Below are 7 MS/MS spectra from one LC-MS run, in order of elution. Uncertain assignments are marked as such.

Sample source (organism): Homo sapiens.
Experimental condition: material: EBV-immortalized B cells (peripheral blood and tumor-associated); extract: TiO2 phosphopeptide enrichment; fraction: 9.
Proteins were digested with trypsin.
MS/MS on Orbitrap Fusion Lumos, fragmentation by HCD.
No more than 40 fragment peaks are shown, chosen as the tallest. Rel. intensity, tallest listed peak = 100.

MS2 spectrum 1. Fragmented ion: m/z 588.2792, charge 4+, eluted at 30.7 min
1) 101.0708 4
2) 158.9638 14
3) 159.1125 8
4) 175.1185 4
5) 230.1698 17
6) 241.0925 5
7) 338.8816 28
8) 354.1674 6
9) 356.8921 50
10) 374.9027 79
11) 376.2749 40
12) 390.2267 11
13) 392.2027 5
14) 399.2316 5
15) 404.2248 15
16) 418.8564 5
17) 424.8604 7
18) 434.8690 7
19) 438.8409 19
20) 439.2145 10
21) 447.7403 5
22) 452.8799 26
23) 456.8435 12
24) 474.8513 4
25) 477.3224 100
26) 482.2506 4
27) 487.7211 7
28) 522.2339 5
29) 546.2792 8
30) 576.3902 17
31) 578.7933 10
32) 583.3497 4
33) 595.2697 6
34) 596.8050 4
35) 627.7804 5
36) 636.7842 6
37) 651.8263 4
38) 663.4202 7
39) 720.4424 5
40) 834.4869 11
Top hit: [TMT6plex]-GRASS[Phospho]HSS[Phospho]QTQGGGSVTK[TMT6plex], 25%; [TMT6plex]-GRAS[Phospho]SHSS[Phospho]QTQGGGSVTK[TMT6plex], 25%; [TMT6plex]-GRASS[Phospho]HS[Phospho]SQTQGGGSVTK[TMT6plex], 20%; [TMT6plex]-GRAS[Phospho]SHS[Phospho]SQTQGGGSVTK[TMT6plex], 20%
Too few site-determining ions to place the modification firmly.
Annotation, taking the likeliest candidate:
1) 101.0708 4 = imm. Q
2) 158.9638 14 = ?
3) 159.1125 8 = ?
4) 175.1185 4 = ?
5) 230.1698 17 = cleaved tag
6) 241.0925 5 = ?
7) 338.8816 28 = ?
8) 354.1674 6 = ?
9) 356.8921 50 = ?
10) 374.9027 79 = ?
11) 376.2749 40 = y1
12) 390.2267 11 = ?
13) 392.2027 5 = ?
14) 399.2316 5 = ?
15) 404.2248 15 = b6-H3PO4(2+)
16) 418.8564 5 = ?
17) 424.8604 7 = ?
18) 434.8690 7 = ?
19) 438.8409 19 = ?
20) 439.2145 10 = ?
21) 447.7403 5 = b7-H3PO4(2+)
22) 452.8799 26 = ?
23) 456.8435 12 = ?
24) 474.8513 4 = ?
25) 477.3224 100 = y2
26) 482.2506 4 = ?
27) 487.7211 7 = b7-H2O(2+)
28) 522.2339 5 = ?
29) 546.2792 8 = ?
30) 576.3902 17 = y3
31) 578.7933 10 = ?
32) 583.3497 4 = b4-H2O
33) 595.2697 6 = b9-H3PO4(2+)
34) 596.8050 4 = ?
35) 627.7804 5 = ?
36) 636.7842 6 = ?
37) 651.8263 4 = ?
38) 663.4202 7 = y4
39) 720.4424 5 = y5
40) 834.4869 11 = y7

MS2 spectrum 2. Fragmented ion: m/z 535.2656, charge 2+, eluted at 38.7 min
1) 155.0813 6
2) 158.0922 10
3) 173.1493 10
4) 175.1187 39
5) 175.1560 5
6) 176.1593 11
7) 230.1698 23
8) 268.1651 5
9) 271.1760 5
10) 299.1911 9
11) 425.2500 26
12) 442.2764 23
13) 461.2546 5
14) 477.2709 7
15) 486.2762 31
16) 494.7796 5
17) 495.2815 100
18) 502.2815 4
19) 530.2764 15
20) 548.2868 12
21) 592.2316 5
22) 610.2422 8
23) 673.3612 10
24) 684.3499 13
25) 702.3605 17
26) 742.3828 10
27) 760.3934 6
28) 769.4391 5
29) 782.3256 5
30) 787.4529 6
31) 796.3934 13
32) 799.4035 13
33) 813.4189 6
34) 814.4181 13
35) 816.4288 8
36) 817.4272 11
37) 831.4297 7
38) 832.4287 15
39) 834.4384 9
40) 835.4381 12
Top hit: [TMT6plex]-SGSS[Phospho]PGLR, 70%; [TMT6plex]-S[Phospho]GSSPGLR, 30%
Too few site-determining ions to place the modification firmly.
Annotation, taking the likeliest candidate:
1) 155.0813 6 = ?
2) 158.0922 10 = y1-NH3
3) 173.1493 10 = ?
4) 175.1187 39 = y1
5) 175.1560 5 = ?
6) 176.1593 11 = ?
7) 230.1698 23 = cleaved tag
8) 268.1651 5 = int. PGL
9) 271.1760 5 = y2-NH3
10) 299.1911 9 = ?
11) 425.2500 26 = y4-NH3
12) 442.2764 23 = y4
13) 461.2546 5 = b3
14) 477.2709 7 = ?
15) 486.2762 31 = precursor-H3PO4(2+)
16) 494.7796 5 = ?
17) 495.2815 100 = ?
18) 502.2815 4 = ?
19) 530.2764 15 = b4-H3PO4
20) 548.2868 12 = ?
21) 592.2316 5 = ?
22) 610.2422 8 = b4-H2O
23) 673.3612 10 = ?
24) 684.3499 13 = b6-H3PO4
25) 702.3605 17 = ?
26) 742.3828 10 = ?
27) 760.3934 6 = ?
28) 769.4391 5 = ?
29) 782.3256 5 = b6
30) 787.4529 6 = ?
31) 796.3934 13 = ?
32) 799.4035 13 = ?
33) 813.4189 6 = ?
34) 814.4181 13 = ?
35) 816.4288 8 = ?
36) 817.4272 11 = ?
37) 831.4297 7 = ?
38) 832.4287 15 = ?
39) 834.4384 9 = ?
40) 835.4381 12 = ?

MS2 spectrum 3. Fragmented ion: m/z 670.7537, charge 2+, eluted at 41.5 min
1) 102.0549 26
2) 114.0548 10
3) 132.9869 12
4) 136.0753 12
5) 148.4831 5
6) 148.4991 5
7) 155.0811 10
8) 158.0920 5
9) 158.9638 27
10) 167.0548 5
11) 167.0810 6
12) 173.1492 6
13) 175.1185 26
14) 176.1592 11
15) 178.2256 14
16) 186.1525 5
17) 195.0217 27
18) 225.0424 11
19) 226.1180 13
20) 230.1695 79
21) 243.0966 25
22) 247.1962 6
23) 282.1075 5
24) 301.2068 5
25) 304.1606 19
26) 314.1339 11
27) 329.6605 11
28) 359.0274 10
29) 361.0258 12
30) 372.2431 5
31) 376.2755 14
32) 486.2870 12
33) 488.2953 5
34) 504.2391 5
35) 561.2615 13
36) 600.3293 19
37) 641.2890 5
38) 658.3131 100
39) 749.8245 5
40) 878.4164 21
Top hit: [Acetyl]-AEASS[Phospho]DPGAEER, 50%; [Acetyl]-AEAS[Phospho]SDPGAEER, 50%
Too few site-determining ions to place the modification firmly.
Annotation, taking the likeliest candidate:
1) 102.0549 26 = imm. E
2) 114.0548 10 = b1
3) 132.9869 12 = ?
4) 136.0753 12 = ?
5) 148.4831 5 = ?
6) 148.4991 5 = ?
7) 155.0811 10 = ?
8) 158.0920 5 = y1-NH3
9) 158.9638 27 = ?
10) 167.0548 5 = ?
11) 167.0810 6 = ?
12) 173.1492 6 = ?
13) 175.1185 26 = y1
14) 176.1592 11 = ?
15) 178.2256 14 = ?
16) 186.1525 5 = ?
17) 195.0217 27 = ?
18) 225.0424 11 = ?
19) 226.1180 13 = int. PGA
20) 230.1695 79 = ?
21) 243.0966 25 = b2
22) 247.1962 6 = ?
23) 282.1075 5 = ?
24) 301.2068 5 = ?
25) 304.1606 19 = y2
26) 314.1339 11 = b3
27) 329.6605 11 = y6(2+)
28) 359.0274 10 = ?
29) 361.0258 12 = ?
30) 372.2431 5 = ?
31) 376.2755 14 = ?
32) 486.2870 12 = ?
33) 488.2953 5 = ?
34) 504.2391 5 = y4
35) 561.2615 13 = y5
36) 600.3293 19 = ?
37) 641.2890 5 = y6-NH3
38) 658.3131 100 = y6
39) 749.8245 5 = ?
40) 878.4164 21 = ?

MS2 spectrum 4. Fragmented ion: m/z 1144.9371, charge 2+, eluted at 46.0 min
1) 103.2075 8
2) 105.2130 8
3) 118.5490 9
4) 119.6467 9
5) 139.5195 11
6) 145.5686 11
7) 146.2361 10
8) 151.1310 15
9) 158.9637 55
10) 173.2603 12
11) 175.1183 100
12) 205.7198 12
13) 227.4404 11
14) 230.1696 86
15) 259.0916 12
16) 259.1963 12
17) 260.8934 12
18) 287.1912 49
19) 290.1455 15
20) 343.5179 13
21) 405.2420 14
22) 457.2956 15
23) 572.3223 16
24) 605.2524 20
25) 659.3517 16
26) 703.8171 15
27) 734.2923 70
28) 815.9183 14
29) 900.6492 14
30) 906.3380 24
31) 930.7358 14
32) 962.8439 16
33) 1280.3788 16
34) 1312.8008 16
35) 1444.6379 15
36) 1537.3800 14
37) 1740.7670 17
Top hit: [TMT6plex]-GPTSS[Phospho]PC[Carbamidomethyl]EEEGDEGEEDR, 85%; none of these, 15%
Modified residues: a TMT 6/10/11-plex tag on the N-terminus, phosphorylation on S5 and carbamidomethylation on C7 | Calculated monoisotopic mass: 2287.8627 Da | Precursor error: -1.3 ppm | Intensity explained: 53%
Annotation:
1) 103.2075 8 = ?
2) 105.2130 8 = ?
3) 118.5490 9 = ?
4) 119.6467 9 = ?
5) 139.5195 11 = ?
6) 145.5686 11 = ?
7) 146.2361 10 = ?
8) 151.1310 15 = ?
9) 158.9637 55 = ?
10) 173.2603 12 = ?
11) 175.1183 100 = y1
12) 205.7198 12 = ?
13) 227.4404 11 = ?
14) 230.1696 86 = cleaved tag
15) 259.0916 12 = int. EE
16) 259.1963 12 = a1
17) 260.8934 12 = ?
18) 287.1912 49 = b1
19) 290.1455 15 = y2
20) 343.5179 13 = ?
21) 405.2420 14 = ?
22) 457.2956 15 = a3
23) 572.3223 16 = b4
24) 605.2524 20 = y5
25) 659.3517 16 = ?
26) 703.8171 15 = ?
27) 734.2923 70 = y6
28) 815.9183 14 = ?
29) 900.6492 14 = ?
30) 906.3380 24 = y8
31) 930.7358 14 = ?
32) 962.8439 16 = ?
33) 1280.3788 16 = ?
34) 1312.8008 16 = ?
35) 1444.6379 15 = ?
36) 1537.3800 14 = ?
37) 1740.7670 17 = ?

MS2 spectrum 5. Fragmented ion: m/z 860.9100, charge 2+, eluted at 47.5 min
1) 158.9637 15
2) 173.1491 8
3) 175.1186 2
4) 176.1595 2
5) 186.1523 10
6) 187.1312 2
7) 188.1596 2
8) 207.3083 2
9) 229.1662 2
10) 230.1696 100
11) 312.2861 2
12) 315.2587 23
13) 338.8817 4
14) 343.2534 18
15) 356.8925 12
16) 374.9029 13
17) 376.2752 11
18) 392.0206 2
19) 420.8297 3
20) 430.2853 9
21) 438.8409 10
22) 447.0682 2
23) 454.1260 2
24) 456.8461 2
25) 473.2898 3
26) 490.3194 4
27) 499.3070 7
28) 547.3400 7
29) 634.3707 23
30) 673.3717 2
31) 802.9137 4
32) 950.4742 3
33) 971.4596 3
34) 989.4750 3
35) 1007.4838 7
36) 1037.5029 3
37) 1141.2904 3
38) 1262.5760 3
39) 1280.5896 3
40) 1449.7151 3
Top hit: [TMT6plex]-LSS[Phospho]SSSNDSGNK[TMT6plex], 70%; [TMT6plex]-LSSS[Phospho]SSNDSGNK[TMT6plex], 25%
Too few site-determining ions to place the modification firmly.
Annotation, taking the likeliest candidate:
1) 158.9637 15 = ?
2) 173.1491 8 = ?
3) 175.1186 2 = ?
4) 176.1595 2 = ?
5) 186.1523 10 = ?
6) 187.1312 2 = ?
7) 188.1596 2 = ?
8) 207.3083 2 = ?
9) 229.1662 2 = ?
10) 230.1696 100 = cleaved tag
11) 312.2861 2 = ?
12) 315.2587 23 = a1
13) 338.8817 4 = ?
14) 343.2534 18 = b1
15) 356.8925 12 = ?
16) 374.9029 13 = ?
17) 376.2752 11 = y1
18) 392.0206 2 = ?
19) 420.8297 3 = ?
20) 430.2853 9 = b2
21) 438.8409 10 = ?
22) 447.0682 2 = ?
23) 454.1260 2 = ?
24) 456.8461 2 = ?
25) 473.2898 3 = y2-NH3
26) 490.3194 4 = y2
27) 499.3070 7 = b3-H3PO4
28) 547.3400 7 = y3
29) 634.3707 23 = y4
30) 673.3717 2 = b5-H3PO4
31) 802.9137 4 = ?
32) 950.4742 3 = y7
33) 971.4596 3 = ?
34) 989.4750 3 = b8-H3PO4
35) 1007.4838 7 = ?
36) 1037.5029 3 = y8
37) 1141.2904 3 = ?
38) 1262.5760 3 = ?
39) 1280.5896 3 = y11-H3PO4
40) 1449.7151 3 = ?

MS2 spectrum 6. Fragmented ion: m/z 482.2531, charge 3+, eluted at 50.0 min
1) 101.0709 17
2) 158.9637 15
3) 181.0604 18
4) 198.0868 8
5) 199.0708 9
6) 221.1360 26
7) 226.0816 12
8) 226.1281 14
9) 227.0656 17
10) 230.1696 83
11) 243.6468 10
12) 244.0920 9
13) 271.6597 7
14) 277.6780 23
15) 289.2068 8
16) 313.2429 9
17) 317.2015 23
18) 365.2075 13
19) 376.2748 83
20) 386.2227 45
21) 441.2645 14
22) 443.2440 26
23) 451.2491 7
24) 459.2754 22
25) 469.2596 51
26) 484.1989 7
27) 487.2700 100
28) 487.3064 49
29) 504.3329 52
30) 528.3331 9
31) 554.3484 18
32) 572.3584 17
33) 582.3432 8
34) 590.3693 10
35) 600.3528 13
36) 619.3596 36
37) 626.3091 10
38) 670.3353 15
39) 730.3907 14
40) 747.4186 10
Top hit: [TMT6plex]-SS[Phospho]TIQDQK[TMT6plex], 95%
Modified residues: a TMT 6/10/11-plex tag on the N-terminus, phosphorylation on S2 and a TMT 6/10/11-plex tag on K8 | Calculated monoisotopic mass: 1443.7376 Da | Precursor error: -0.1 ppm | Intensity explained: 60%
Annotation:
1) 101.0709 17 = imm. Q
2) 158.9637 15 = ?
3) 181.0604 18 = ?
4) 198.0868 8 = ?
5) 199.0708 9 = ?
6) 221.1360 26 = ?
7) 226.0816 12 = ?
8) 226.1281 14 = ?
9) 227.0656 17 = ?
10) 230.1696 83 = cleaved tag
11) 243.6468 10 = ?
12) 244.0920 9 = int. QD
13) 271.6597 7 = ?
14) 277.6780 23 = ?
15) 289.2068 8 = a1
16) 313.2429 9 = ?
17) 317.2015 23 = b1
18) 365.2075 13 = y4-H2O(2+)
19) 376.2748 83 = y1
20) 386.2227 45 = b2-H3PO4
21) 441.2645 14 = ?
22) 443.2440 26 = ?
23) 451.2491 7 = ?
24) 459.2754 22 = ?
25) 469.2596 51 = ?
26) 484.1989 7 = b2
27) 487.2700 100 = b3-H3PO4
28) 487.3064 49 = y2-NH3
29) 504.3329 52 = y2
30) 528.3331 9 = ?
31) 554.3484 18 = ?
32) 572.3584 17 = ?
33) 582.3432 8 = ?
34) 590.3693 10 = ?
35) 600.3528 13 = b4-H3PO4
36) 619.3596 36 = y3
37) 626.3091 10 = ?
38) 670.3353 15 = ?
39) 730.3907 14 = y4-NH3
40) 747.4186 10 = y4

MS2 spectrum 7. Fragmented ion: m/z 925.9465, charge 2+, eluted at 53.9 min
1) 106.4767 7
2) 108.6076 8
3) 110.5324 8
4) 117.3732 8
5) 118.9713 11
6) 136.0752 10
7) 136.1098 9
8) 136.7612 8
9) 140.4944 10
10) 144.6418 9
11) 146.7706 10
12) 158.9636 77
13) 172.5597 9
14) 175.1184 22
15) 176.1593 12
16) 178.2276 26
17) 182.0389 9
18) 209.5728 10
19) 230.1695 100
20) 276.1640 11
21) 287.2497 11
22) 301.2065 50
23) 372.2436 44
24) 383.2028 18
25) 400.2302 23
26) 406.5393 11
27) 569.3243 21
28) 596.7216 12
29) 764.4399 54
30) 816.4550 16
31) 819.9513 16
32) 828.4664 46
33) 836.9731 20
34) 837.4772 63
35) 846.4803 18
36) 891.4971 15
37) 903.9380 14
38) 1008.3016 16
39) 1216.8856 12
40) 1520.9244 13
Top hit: [TMT6plex]-AAAGS[Phospho]PRS[Phospho]PGPLPGAR, 90%
Modified residues: a TMT 6/10/11-plex tag on the N-terminus, phosphorylation on S5 and phosphorylation on S8 | Calculated monoisotopic mass: 1849.8804 Da | Precursor error: -1.1 ppm | Intensity explained: 38%
Annotation:
1) 106.4767 7 = ?
2) 108.6076 8 = ?
3) 110.5324 8 = ?
4) 117.3732 8 = ?
5) 118.9713 11 = ?
6) 136.0752 10 = ?
7) 136.1098 9 = ?
8) 136.7612 8 = ?
9) 140.4944 10 = ?
10) 144.6418 9 = ?
11) 146.7706 10 = ?
12) 158.9636 77 = ?
13) 172.5597 9 = ?
14) 175.1184 22 = y1
15) 176.1593 12 = ?
16) 178.2276 26 = ?
17) 182.0389 9 = ?
18) 209.5728 10 = ?
19) 230.1695 100 = cleaved tag
20) 276.1640 11 = ?
21) 287.2497 11 = ?
22) 301.2065 50 = b1
23) 372.2436 44 = b2
24) 383.2028 18 = y4-NH3
25) 400.2302 23 = y4
26) 406.5393 11 = ?
27) 569.3243 21 = b5-H3PO4
28) 596.7216 12 = ?
29) 764.4399 54 = y8
30) 816.4550 16 = ?
31) 819.9513 16 = ?
32) 828.4664 46 = ?
33) 836.9731 20 = ?
34) 837.4772 63 = ?
35) 846.4803 18 = ?
36) 891.4971 15 = ?
37) 903.9380 14 = ?
38) 1008.3016 16 = ?
39) 1216.8856 12 = ?
40) 1520.9244 13 = ?